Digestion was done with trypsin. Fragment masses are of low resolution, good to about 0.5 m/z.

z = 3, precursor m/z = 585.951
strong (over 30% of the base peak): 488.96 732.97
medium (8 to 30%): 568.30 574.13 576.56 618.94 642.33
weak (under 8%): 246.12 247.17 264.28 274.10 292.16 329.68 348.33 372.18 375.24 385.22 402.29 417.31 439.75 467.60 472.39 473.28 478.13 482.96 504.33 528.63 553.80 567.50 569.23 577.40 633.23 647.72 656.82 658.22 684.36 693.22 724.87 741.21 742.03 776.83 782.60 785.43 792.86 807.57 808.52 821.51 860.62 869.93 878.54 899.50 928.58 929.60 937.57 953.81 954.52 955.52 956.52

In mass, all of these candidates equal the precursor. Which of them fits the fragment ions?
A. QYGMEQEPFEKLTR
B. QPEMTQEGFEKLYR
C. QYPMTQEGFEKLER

Best fit: C

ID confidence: confident, 99%
Explained peaks: 274.10 -> b2-H2O; 372.18 -> b3-NH3; 417.31 -> y3; 488.96 -> y12 3+; 504.33 -> y8 2+; 568.30 -> y9 2+; 618.94 -> y10 2+; 684.36 -> y11 2+; 732.97 -> y12 2+; 821.51 -> y6